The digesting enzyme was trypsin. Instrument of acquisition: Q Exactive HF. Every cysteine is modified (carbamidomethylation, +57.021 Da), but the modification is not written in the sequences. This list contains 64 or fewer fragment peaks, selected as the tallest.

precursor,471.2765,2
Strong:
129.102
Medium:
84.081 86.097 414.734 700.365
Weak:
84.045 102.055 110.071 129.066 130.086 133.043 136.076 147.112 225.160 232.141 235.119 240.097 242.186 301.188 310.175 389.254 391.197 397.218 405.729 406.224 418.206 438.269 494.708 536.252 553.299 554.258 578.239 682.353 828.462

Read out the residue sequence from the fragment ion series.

The precursor appears at m/z 471.2765 with charge 2+; its neutral mass is 940.538 Da.

The y ladder begins at 19.018 (water plus a proton) and is read from the C-terminus:
y1 147.112: +128.094 = K
y2 310.175: +163.063 = Y
y3 438.269: +128.094 = K
y4 553.299: +115.030 = D
y5 700.365: +147.066 = F
y6 828.462: +128.097 = K
From the final y ion to the whole peptide (MH+): 113.08 = L/I

b ladder, read from the N-terminal end, beginning with a proton (1.007):
b2 242.186: +241.179 = a mass that would fit K + L/I
b3 389.254: +147.068 = F

The peptide comes out as IKFDKYK, calculated mass 940.538 Da. Caveat: nothing in these steps tells L from I.

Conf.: very high
Assignments:
* 84.081 = imm. K-NH3
* 86.097 = imm. L/I
* 129.102 = y1-H2O
* 130.086 = y1-NH3
* 136.076 = imm. Y
* 147.112 = y1
* 225.160 = b2-NH3
* 242.186 = b2
* 310.175 = y2
* 389.254 = b3
* 391.197 = internal KFD
* 405.729 = y6-H2O++
* 406.224 = y6-NH3++
* 414.734 = y6++
* 438.269 = y3
* 553.299 = y4
* 554.258 = internal FDKY
* 682.353 = y5-H2O
* 700.365 = y5
* 828.462 = y6